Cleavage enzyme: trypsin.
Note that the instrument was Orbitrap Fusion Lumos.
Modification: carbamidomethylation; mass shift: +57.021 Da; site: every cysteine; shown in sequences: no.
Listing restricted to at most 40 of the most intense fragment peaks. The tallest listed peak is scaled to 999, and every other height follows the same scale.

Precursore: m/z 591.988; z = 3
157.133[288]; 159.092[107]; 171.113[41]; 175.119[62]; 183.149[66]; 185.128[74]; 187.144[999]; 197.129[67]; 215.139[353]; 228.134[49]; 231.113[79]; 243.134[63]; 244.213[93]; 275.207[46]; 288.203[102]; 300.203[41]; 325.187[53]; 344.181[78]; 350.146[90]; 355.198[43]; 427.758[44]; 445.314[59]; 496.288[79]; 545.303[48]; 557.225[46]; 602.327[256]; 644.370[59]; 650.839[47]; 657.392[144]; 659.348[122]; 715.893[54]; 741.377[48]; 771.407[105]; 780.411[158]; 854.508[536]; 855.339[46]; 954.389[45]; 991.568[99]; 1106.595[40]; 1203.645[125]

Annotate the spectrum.
175.119,y1
288.203,y2
545.303,y4
644.370,y5
854.508,y7
427.758,y7++
991.568,y8
496.288,y8++
1106.595,y9
1203.645,y10
602.327,y10++
659.348,y11++
715.893,y12++
780.411,y13++
215.139,b2
344.181,b3
650.839,y11-NH3++
771.407,y13-H2O++
197.129,b2-H2O
187.144,a2
228.134,internal IN
243.134,internal LE
325.187,internal INP
350.146,internal PDH

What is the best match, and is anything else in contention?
{"TLEINPDHPIVQELR": 0.99}

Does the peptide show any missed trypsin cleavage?
No.

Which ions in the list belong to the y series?
y1, y2, y4, y5, y7, y8, y9, y10, y11, y12 and y13.

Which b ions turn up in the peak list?
b2 and b3.